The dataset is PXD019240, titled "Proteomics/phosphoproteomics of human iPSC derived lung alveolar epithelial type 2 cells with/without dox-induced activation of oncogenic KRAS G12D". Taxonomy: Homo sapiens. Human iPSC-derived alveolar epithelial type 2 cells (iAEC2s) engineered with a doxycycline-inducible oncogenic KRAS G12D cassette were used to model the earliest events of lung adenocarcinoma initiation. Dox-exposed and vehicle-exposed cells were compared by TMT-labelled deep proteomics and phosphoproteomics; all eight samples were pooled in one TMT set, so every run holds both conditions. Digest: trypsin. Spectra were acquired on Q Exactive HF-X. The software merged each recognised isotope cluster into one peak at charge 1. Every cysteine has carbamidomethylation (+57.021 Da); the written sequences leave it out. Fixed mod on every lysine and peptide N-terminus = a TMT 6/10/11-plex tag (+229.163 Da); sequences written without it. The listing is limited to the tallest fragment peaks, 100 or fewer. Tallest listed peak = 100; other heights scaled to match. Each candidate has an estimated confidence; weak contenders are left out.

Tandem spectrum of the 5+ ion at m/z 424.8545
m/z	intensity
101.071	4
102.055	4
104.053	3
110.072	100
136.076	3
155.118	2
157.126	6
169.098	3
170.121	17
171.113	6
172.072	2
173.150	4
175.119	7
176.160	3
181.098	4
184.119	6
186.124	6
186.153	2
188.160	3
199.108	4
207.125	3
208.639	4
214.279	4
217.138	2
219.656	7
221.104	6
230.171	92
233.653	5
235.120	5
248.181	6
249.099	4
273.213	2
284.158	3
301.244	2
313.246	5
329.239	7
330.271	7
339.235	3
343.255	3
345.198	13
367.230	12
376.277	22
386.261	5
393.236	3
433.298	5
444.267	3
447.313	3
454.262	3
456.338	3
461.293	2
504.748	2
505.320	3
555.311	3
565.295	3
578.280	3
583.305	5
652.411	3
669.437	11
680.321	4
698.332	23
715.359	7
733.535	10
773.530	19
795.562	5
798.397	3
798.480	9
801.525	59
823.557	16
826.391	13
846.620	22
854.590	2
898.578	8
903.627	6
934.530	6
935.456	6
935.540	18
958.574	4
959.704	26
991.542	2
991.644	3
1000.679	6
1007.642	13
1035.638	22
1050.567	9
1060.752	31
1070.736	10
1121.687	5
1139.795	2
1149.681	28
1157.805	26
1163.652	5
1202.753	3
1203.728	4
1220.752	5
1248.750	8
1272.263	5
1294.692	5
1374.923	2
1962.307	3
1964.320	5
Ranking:
#1 HSEDQHPTILKK [confident, 99%]
Modified residues: only the fixed ones
Theoretical neutral mass: 2119.2358 Da
Error: +0.1 ppm
Bond coverage: 11 of 11
Protein match: Nesprin-2 (SYNE2, Q8WXH0)
Species: Homo sapiens
Neutral mass: 2119.236 Da
Order not fixed by the main ion series: none
Marked peaks: 101.071 immonium Q | 102.055 immonium E | 110.072 immonium H | 184.119 b1^2 | 230.171 whole tag | 339.235 a1 | 367.230 b1 | 376.277 y1 | 454.262 b2 | 555.311 a3 | 565.295 b3-H2O | 583.305 b3 | 680.321 b4-H2O | 698.332 b4 | 733.535 y2 | 798.397 a5 | 826.391 b5 | 846.620 y3 | 959.704 y4 | 1060.752 y5 | 1139.795 y6-H2O | 1157.805 y6